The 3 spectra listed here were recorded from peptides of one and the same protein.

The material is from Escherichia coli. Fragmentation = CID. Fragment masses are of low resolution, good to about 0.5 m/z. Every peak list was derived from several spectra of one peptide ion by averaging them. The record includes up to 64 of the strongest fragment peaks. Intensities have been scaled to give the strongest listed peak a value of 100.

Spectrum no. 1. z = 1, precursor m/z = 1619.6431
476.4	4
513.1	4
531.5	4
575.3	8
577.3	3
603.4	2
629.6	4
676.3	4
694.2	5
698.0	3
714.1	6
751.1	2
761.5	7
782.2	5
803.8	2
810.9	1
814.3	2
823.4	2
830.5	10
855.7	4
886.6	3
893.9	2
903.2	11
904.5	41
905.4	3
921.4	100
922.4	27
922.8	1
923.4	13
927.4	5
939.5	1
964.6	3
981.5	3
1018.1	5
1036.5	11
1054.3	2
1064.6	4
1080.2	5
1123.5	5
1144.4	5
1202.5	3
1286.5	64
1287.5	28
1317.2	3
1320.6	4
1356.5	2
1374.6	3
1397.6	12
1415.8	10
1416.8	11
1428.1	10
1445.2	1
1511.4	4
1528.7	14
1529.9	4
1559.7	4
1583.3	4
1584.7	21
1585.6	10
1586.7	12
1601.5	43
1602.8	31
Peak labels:
ion	m/z
y7-NH3	904.5
y7-NH3 13C	905.4
y7	921.4
y7 13C	922.4
y8	1036.5
y9	1123.5
y10	1286.5
y10 13C	1287.5
y11-H2O	1397.6
Sequence: GFEYSDC(+57.02)WVDDAR (prob. 0.99)

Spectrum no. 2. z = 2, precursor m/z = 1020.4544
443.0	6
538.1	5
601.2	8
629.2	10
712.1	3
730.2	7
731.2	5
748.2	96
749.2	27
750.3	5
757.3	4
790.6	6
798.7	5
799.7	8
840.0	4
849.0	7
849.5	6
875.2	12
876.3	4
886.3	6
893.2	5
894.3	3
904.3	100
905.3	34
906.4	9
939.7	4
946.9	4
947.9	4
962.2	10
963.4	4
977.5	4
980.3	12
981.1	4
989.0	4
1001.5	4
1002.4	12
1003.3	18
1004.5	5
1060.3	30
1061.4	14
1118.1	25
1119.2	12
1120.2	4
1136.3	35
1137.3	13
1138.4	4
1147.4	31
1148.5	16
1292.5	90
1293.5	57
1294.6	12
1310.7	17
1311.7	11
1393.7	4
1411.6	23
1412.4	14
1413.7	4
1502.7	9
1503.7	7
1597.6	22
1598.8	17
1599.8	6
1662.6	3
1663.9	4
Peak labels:
ion	m/z
b4	443.0
y4	538.1
a5	601.2
b5	629.2
b6-H2O	712.1
y6	748.2
y6 13C	749.2
y13++	799.7
y14++	849.0
b7-H2O	875.2
y7-H2O	886.3
b7	893.2
b7 13C	894.3
y7	904.3
y7 13C	905.3
b8	980.3
y8	1003.3
y9	1060.3
y9 13C	1061.4
b10	1136.3
b10 13C	1137.3
y10	1147.4
y10 13C	1148.5
b11	1292.5
b11 13C	1293.5
y12	1411.6
y12 13C	1412.4
b13	1502.7
b13 13C	1503.7
y13	1597.6
b14	1662.6
Sequence: DDIVWTYSGVRPLC(+57.02)DDE (prob. 0.99)

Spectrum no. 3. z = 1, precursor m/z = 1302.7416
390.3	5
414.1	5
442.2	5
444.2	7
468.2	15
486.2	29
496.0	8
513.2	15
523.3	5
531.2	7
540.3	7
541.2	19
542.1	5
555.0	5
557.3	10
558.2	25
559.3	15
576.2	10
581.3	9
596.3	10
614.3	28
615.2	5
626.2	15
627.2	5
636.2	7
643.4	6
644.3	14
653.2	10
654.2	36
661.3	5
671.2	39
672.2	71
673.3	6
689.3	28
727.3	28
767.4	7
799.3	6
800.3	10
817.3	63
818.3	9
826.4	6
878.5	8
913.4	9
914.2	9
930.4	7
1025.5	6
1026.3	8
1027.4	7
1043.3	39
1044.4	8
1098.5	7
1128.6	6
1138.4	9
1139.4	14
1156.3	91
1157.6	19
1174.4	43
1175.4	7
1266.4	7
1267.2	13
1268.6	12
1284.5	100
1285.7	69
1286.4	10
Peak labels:
ion	m/z
y4-H2O	468.2
y4	486.2
b6-H2O	558.2
b6	576.2
y5-H2O	596.3
y5	614.3
y5 13C	615.2
b7-H2O	671.2
b7-NH3	672.2
b7-NH3 13C	673.3
b7	689.3
y6	727.3
b8-H2O	799.3
b8	817.3
b8 13C	818.3
y7	826.4
y8	913.4
b10	1043.3
b10 13C	1044.4
y10	1098.5
b11-H2O	1138.4
precursor-H2O	1284.5
Sequence: FGANSVLKPEIK (prob. 0.99)

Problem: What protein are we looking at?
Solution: Aerobic glycerol-3-phosphate dehydrogenase (glpD, P13035).

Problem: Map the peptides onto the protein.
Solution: FGANSVLKPEIK (125-136), GFEYSDCWVDDAR (138-150), DDIVWTYSGVRPLCDDE (307-323).

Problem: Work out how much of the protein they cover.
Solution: Coverage: 42 of 501 residues, 8%.